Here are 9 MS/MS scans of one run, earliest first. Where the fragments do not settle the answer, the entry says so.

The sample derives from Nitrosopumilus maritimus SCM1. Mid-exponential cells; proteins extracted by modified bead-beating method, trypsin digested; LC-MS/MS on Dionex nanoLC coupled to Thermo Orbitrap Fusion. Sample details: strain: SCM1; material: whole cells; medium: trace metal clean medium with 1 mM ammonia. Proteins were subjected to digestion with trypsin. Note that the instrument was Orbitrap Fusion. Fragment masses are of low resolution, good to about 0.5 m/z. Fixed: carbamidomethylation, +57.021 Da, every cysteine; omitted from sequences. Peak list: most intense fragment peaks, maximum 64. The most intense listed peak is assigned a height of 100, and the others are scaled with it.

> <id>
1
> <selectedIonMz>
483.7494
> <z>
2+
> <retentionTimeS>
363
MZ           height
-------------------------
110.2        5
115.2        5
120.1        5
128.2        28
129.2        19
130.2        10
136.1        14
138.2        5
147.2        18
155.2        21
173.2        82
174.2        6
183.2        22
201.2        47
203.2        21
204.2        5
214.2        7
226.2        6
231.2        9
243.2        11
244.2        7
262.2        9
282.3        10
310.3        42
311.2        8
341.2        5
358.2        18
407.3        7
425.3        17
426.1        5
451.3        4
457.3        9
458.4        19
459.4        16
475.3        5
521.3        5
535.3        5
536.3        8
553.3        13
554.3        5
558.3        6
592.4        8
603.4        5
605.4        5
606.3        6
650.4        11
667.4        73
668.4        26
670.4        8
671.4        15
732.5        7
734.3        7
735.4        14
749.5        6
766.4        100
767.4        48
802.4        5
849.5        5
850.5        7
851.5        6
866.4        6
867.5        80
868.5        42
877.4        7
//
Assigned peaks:
| m/z | ion |
|---|---|
| 136.1 | Imm-Y |
| 147.2 | y1 |
| 173.2 | a2 |
| 183.2 | b2-H2O |
| 201.2 | b2 |
| 282.3 | b3-H2O |
| 310.3 | y2 |
| 407.3 | y3-H2O |
| 425.3 | y3 |
| 426.1 | y3 M+1 |
| 535.3 | y4-H2O |
| 536.3 | y4-NH3 |
| 553.3 | y4 |
| 554.3 | y4 M+1 |
| 650.4 | y5-NH3 |
| 667.4 | y5 |
| 668.4 | y5 M+1 |
| 749.5 | y6-NH3 |
| 766.4 | y6 |
| 767.4 | y6 M+1 |
| 802.4 | b7-H2O |
| 849.5 | y7-H2O |
| 850.5 | y7-NH3 |
| 867.5 | y7 |
| 868.5 | y7 M+1 |
What it could be:
* VTVNQDYK (0.99)
Calculated monoisotopic mass: 965.4818 Da
Backbone bonds with an ion: 7 of 7
Stretches of unproven order: none

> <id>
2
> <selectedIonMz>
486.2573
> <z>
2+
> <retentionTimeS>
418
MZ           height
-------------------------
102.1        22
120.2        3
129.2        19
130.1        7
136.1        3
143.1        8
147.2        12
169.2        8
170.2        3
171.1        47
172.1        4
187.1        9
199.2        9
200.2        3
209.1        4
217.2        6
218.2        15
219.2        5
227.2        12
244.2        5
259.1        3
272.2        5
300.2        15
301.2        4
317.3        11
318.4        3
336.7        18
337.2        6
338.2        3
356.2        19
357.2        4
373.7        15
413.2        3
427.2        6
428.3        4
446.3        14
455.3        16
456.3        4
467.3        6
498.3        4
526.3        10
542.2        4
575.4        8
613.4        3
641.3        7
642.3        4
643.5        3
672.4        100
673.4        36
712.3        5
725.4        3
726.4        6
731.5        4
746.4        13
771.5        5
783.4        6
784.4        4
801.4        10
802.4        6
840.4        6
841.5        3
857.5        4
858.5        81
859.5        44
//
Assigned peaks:
| m/z | ion |
|---|---|
| 129.2 | y1-H2O |
| 143.1 | a2 |
| 147.2 | y1 |
| 171.1 | b2 |
| 218.2 | y2 |
| 272.2 | a3 |
| 300.2 | b3 |
| 317.3 | y3 |
| 336.7 | y6 2+ |
| 446.3 | y4 |
| 498.3 | a5 |
| 526.3 | b5 |
| 575.4 | y5 |
| 672.4 | y6 |
| 673.4 | y6 M+1 |
| 726.4 | a7 |
| 783.4 | y7-H2O |
| 801.4 | y7 |
| 802.4 | y7 M+1 |
| 840.4 | y8-H2O |
| 858.5 | y8 |
| 859.5 | y8 M+1 |
What it could be:
* IGEPEEVAK (0.99)
Calculated monoisotopic mass: 970.4971 Da
Backbone bonds with an ion: 8 of 8
Stretches of unproven order: none

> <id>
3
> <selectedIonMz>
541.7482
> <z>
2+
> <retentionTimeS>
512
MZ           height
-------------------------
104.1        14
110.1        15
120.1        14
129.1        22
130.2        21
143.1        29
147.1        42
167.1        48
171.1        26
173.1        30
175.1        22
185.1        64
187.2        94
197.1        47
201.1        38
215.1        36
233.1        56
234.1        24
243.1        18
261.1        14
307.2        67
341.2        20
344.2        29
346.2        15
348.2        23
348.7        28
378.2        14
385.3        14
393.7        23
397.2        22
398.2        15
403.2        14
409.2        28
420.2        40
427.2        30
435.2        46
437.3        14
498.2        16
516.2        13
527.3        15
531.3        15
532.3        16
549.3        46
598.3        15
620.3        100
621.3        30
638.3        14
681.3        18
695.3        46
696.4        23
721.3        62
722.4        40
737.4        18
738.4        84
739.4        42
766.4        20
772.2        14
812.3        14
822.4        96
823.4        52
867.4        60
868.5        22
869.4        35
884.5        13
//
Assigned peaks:
| m/z | ion |
|---|---|
| 104.1 | Imm-M |
| 129.1 | y1-H2O |
| 147.1 | y1 |
| 233.1 | a2 |
| 243.1 | b2-H2O |
| 261.1 | b2 |
| 307.2 | y2 |
| 344.2 | b3-H2O |
| 403.2 | y3-NH3 |
| 420.2 | y3 |
| 516.2 | b5-H2O |
| 531.3 | y4-H2O |
| 532.3 | y4-NH3 |
| 549.3 | y4 |
| 620.3 | y5 |
| 621.3 | y5 M+1 |
| 721.3 | y6 |
| 822.4 | y7 |
| 823.4 | y7 M+1 |
What it could be:
* EMTTAEICK (0.99)
Calculated monoisotopic mass: 1081.4784 Da
Backbone bonds with an ion: 7 of 8
Stretches of unproven order: E1-M2

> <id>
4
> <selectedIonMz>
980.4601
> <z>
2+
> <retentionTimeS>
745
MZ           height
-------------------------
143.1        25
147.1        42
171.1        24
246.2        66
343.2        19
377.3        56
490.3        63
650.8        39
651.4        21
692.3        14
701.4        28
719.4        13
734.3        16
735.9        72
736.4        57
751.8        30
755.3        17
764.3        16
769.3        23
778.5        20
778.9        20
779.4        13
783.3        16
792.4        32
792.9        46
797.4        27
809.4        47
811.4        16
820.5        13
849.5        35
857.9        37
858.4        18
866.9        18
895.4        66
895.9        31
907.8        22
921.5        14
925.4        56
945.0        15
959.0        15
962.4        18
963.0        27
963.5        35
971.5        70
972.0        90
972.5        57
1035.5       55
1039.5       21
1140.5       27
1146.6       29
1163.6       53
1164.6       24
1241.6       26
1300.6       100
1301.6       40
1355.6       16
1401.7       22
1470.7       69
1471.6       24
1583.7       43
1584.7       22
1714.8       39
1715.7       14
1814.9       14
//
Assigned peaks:
| m/z | ion |
|---|---|
| 143.1 | a2 |
| 147.1 | y1 |
| 171.1 | b2 |
| 246.2 | y2 |
| 343.2 | b4 |
| 377.3 | y3 |
| 490.3 | y4 |
| 650.8 | y11 2+ |
| 692.3 | y12-H2O 2+ |
| 701.4 | y6-H2O or y12 2+ |
| 719.4 | y6 |
| 735.9 | b14 2+ |
| 751.8 | y13 2+ |
| 769.3 | a8 |
| 792.4 | b15 2+ |
| 797.4 | b8 |
| 809.4 | y14 2+ |
| 820.5 | y7 |
| 857.9 | b16 2+ or y15-H2O 2+ |
| 866.9 | y15 2+ |
| 895.4 | y16 2+ |
| 921.5 | y8 |
| 925.4 | b9 |
| 945.0 | y17 2+ |
| 971.5 | p-H2O 2+ |
| 1035.5 | y9 |
| 1039.5 | b10 |
| 1140.5 | b11 |
| 1146.6 | y10-NH3 |
| 1163.6 | y10 |
| 1164.6 | y10 M+1 |
| 1241.6 | b12 |
| 1300.6 | y11 |
| 1301.6 | y11 M+1 |
| 1355.6 | b13 |
| 1401.7 | y12 |
| 1470.7 | b14 |
| 1471.6 | b14 M+1 |
| 1583.7 | b15 |
| 1584.7 | b15 M+1 |
| 1714.8 | b16 |
| 1715.7 | b16 M+1 |
What it could be:
* AVGDDTTHQNTTNDLMVK (0.99)
Calculated monoisotopic mass: 1958.9004 Da
Backbone bonds with an ion: 17 of 17
Stretches of unproven order: none

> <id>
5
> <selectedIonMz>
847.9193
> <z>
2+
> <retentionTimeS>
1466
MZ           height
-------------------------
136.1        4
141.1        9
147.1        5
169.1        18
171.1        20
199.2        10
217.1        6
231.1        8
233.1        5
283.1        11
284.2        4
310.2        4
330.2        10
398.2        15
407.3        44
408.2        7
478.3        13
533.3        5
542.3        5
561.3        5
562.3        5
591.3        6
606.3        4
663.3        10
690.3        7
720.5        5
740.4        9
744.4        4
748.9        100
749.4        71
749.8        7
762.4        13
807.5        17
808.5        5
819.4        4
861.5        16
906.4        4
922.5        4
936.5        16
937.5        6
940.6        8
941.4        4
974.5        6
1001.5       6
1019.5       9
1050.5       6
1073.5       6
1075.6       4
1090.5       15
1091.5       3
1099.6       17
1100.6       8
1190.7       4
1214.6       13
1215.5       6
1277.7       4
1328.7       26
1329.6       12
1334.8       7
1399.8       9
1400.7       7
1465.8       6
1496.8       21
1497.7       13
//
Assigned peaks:
| m/z | ion |
|---|---|
| 136.1 | Imm-Y |
| 147.1 | y1 |
| 171.1 | b2 |
| 807.5 | y7 |
| 808.5 | y7 M+1 |
| 819.4 | y14 2+ |
| 922.5 | y8 |
| 1090.5 | a10 |
What it could be:
* GIIINDFDDDGYPIK (0.90)
Calculated monoisotopic mass: 1693.8199 Da
Backbone bonds with an ion: 5 of 14
Stretches of unproven order: I3-F7, D9-I14

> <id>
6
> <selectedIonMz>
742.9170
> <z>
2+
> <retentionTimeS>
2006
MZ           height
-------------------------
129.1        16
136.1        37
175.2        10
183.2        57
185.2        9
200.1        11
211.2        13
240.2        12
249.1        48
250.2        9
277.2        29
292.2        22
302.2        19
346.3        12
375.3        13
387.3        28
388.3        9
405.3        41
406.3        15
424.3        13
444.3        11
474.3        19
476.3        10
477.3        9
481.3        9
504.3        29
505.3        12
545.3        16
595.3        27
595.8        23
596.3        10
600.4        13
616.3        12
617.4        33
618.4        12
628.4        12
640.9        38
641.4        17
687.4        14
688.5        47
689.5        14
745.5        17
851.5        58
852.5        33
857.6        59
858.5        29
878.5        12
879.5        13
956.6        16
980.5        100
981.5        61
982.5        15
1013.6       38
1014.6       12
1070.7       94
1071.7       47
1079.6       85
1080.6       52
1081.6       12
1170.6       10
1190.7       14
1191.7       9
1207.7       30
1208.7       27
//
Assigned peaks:
| m/z | ion |
|---|---|
| 129.1 | y1-H2O |
| 200.1 | y2-H2O |
| 302.2 | b3 |
| 346.3 | y4 |
| 387.3 | a4 |
| 444.3 | a5 |
| 474.3 | y6 |
| 545.3 | y7 |
| 600.4 | a7 |
| 616.3 | y8 |
| 628.4 | b7 |
| 640.9 | y16 2+ |
| 687.4 | y9 |
| 851.5 | b10-H2O |
| 852.5 | b10-H2O M+1 |
| 857.6 | y11 |
| 858.5 | y11 M+1 |
| 956.6 | y12 |
| 1013.6 | y13 |
| 1014.6 | y13 M+1 |
| 1070.7 | y14 |
| 1071.7 | y14 M+1 |
What it could be:
* FGPIGGVLGAAAGAGAAK (0.99)
Calculated monoisotopic mass: 1483.8147 Da
Backbone bonds with an ion: 11 of 17
Stretches of unproven order: F1-G2, L8-G9, G13-A14, G15-K18

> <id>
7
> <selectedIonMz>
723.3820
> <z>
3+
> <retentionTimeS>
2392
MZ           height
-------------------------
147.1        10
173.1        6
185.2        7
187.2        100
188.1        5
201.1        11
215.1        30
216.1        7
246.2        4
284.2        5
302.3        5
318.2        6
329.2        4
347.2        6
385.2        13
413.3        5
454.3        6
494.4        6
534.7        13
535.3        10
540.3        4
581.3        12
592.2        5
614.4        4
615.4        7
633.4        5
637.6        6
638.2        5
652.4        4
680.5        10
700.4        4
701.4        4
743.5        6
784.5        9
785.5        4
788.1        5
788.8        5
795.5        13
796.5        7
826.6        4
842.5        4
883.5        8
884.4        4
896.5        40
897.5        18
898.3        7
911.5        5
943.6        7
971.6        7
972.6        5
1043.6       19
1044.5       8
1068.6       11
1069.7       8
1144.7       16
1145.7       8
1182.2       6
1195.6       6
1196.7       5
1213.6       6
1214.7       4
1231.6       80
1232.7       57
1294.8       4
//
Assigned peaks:
| m/z | ion |
|---|---|
| 147.1 | y1 |
| 187.2 | y3 2+ |
| 540.3 | b10-H2O 2+ |
| 638.2 | b6-NH3 |
| 784.5 | b14 2+ |
| 883.5 | b8 |
| 884.4 | b8 M+1 |
What it could be:
* QPGFPQIDITQNNNDLIIK (0.75)

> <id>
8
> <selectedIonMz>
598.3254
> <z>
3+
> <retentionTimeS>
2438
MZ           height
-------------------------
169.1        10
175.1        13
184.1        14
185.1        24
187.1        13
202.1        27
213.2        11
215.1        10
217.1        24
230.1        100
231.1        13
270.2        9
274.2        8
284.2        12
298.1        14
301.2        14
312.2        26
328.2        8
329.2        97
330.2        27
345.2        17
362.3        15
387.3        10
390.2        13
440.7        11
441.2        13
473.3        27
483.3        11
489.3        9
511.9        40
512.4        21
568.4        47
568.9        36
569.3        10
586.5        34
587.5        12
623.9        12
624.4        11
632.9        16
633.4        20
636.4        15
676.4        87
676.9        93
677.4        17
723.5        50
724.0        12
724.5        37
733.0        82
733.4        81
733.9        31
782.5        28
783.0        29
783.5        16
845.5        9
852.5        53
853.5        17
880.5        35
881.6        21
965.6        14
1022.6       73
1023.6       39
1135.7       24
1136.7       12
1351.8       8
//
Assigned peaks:
| m/z | ion |
|---|---|
| 175.1 | y1 |
| 202.1 | a2 |
| 230.1 | b2 |
| 274.2 | y2 |
| 301.2 | a3 |
| 312.2 | b3-NH3 |
| 328.2 | y3-NH3 |
| 329.2 | b3 |
| 345.2 | y3 |
| 362.3 | y6 2+ |
| 473.3 | y4 |
| 483.3 | y8 2+ |
| 489.3 | y13 3+ |
| 511.9 | y9 2+ |
| 568.4 | y10 2+ or y5-H2O |
| 586.5 | y5 |
| 587.5 | y5 M+1 |
| 623.9 | y11-H2O 2+ |
| 632.9 | y11 2+ |
| 676.4 | y12 2+ |
| 723.5 | y6 |
| 724.0 | y13-H2O 2+ |
| 733.0 | y13 2+ |
| 782.5 | y14 2+ |
| 852.5 | y7 |
| 853.5 | y7 M+1 |
| 965.6 | y8 |
| 1022.6 | y9 |
| 1023.6 | y9 M+1 |
| 1135.7 | y10 |
| 1136.7 | y10 M+1 |
| 1351.8 | y12 |
What it could be:
* NDVLSELGLEHLQAVR (0.99)
Calculated monoisotopic mass: 1791.9479 Da
Backbone bonds with an ion: 14 of 15
Stretches of unproven order: N1-D2

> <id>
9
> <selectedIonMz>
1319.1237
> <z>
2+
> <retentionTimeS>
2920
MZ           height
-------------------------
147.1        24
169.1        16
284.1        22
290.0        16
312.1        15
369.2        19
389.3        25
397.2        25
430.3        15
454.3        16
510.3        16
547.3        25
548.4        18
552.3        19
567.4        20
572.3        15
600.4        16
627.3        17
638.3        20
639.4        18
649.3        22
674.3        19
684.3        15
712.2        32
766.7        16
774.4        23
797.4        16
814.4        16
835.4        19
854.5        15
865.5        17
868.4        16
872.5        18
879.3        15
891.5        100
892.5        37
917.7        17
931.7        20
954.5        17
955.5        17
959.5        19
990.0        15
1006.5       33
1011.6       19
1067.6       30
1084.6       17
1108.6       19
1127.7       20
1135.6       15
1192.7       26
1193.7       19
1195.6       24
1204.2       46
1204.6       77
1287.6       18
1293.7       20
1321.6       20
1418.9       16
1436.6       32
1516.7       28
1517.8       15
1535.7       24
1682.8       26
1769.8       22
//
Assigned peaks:
| m/z | ion |
|---|---|
| 290.0 | y2 |
| 389.3 | y3 |
| 552.3 | y4 |
| 627.3 | b6 |
| 649.3 | y5-NH3 |
| 684.3 | b7 |
| 797.4 | b8 |
| 868.4 | b9 |
| 891.5 | y7 |
| 892.5 | y7 M+1 |
| 1006.5 | y8 |
| 1084.6 | b11-H2O |
| 1192.7 | y10 |
| 1193.7 | y10 M+1 |
| 1204.2 | y22 2+ |
| 1321.6 | y11 |
| 1436.6 | y12 |
| 1535.7 | y13 |
| 1682.8 | y14 |
| 1769.8 | y15 |
What it could be:
* TEPGELGLASFVDESVDPQNYVDR (0.99)
Calculated monoisotopic mass: 2636.2242 Da
Backbone bonds with an ion: 15 of 23
Stretches of unproven order: T1-E2, P3-L6, S15-V16, P18-N20, D23-R24